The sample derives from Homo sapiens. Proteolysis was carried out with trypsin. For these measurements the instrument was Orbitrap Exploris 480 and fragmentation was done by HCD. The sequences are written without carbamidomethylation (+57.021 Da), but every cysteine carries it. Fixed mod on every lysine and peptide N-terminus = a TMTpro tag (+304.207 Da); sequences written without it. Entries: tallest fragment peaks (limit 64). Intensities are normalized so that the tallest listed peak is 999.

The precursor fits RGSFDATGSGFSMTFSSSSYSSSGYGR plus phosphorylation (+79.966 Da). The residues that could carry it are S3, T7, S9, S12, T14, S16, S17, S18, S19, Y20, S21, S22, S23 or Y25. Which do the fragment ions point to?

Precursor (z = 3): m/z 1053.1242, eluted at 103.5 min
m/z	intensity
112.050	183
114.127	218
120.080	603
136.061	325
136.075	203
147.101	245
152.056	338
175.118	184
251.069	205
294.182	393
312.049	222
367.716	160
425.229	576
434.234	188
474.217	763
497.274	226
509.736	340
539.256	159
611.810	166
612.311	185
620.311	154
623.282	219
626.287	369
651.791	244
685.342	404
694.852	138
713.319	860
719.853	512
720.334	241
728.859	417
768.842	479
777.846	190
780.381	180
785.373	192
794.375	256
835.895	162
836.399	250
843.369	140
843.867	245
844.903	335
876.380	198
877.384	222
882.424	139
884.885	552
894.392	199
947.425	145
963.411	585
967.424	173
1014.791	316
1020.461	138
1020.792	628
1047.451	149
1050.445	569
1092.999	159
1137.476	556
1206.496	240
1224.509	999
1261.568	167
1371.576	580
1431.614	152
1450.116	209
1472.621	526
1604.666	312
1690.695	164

The peptide is RGS[+79.9663]FDATGSGFSMTFSSSSYSSSGYGR, with the modification on S3. Localization to S3 is in line with b5++ at 474.217, b6++ at 509.736 and b5 at 947.425; localization to T7 is not. Supporting ion data: b5++ at 474.217, b6++ at 509.736 and b5 at 947.425. Fit: S3, not S9. Agreement with b5++ at 474.217, b6++ at 509.736 and y16 at 1690.695 is found for S3 but not for S12.

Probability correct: 99%
Ions assigned: 120.080 = imm F | 136.075 = imm Y | 175.118 = y1 | 294.182 = b3-H3PO4++ | 367.716 = b4-H3PO4++ | 425.229 = b5-H3PO4++ | 474.217 = b5++ | 509.736 = b6++ | 539.256 = y5 | 611.810 = b10-H3PO4++ | 612.311 = b10-H3PO4++ iso1 | 623.282 = b9-H2O++ | 626.287 = y6 | 651.791 = b10-H2O++ | 713.319 = y7 | 728.859 = b12-H3PO4++ | 768.842 = b12-H2O++ | 777.846 = b12++ | 794.375 = b13-H3PO4++ | 843.369 = b13++ | 843.867 = b13++ iso1 | 844.903 = b14-H3PO4++ | 876.380 = y8 | 877.384 = y8 iso1 | 884.885 = b14-H2O++ | 947.425 = b5 | 963.411 = y9 | 967.424 = b15++ | 1020.461 = precursor-H3PO4+++ | 1047.451 = precursor-NH3+++ | 1050.445 = y10 | 1137.476 = y11 | 1206.496 = y12-H2O | 1224.509 = y12 | 1371.576 = y13 | 1472.621 = y14 | 1690.695 = y16